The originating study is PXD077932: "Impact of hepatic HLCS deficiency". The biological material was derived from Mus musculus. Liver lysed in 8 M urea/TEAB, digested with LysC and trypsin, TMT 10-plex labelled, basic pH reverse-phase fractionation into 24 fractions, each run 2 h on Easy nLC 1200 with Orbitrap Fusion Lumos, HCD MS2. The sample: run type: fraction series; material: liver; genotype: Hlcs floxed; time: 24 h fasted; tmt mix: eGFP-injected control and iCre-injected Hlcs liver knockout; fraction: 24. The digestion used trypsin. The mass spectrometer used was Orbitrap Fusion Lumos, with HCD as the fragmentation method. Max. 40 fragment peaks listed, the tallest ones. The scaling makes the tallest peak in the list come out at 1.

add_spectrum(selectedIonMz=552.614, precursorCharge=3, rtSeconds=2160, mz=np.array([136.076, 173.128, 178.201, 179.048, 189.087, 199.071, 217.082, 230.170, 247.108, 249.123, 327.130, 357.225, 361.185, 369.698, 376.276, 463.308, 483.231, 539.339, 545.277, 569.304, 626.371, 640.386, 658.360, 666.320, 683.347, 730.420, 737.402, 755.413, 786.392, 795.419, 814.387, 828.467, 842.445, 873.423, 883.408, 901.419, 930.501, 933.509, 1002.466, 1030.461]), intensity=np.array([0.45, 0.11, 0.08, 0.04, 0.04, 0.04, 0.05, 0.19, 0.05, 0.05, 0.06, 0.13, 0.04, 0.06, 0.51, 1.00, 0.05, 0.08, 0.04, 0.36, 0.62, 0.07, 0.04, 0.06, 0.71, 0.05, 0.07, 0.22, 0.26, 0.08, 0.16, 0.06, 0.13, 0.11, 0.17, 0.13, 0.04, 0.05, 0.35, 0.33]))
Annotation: 136.08 [imm(Y)], 173.13 [a2], 189.09 [int SE-28], 199.07 [int SE-18], 217.08 [int SE], 230.17 [tag ion], 327.13 [int PDN], 357.23 [b3], 369.70 [y4-17(2+)], 376.28 [y1], 463.31 [y2], 483.23 [int RPDN], 569.30 [b5], 626.37 [y3], 666.32 [b6-17], 683.35 [b6], 737.40 [y4-18], 755.41 [y4], 786.39 [a7], 814.39 [b7], 842.45 [y5], 873.42 [a8], 883.41 [b8-18], 901.42 [b8], 1002.47 [a9], 1030.46 [b9]
Candidates:
  SIRPDNMSEYSK(tmt) (99%)
Formula: C67[13C]4H115N18[15N]O24S
Theoretical neutral mass: 1654.8188 Da
Bonds covered: 8 of 11
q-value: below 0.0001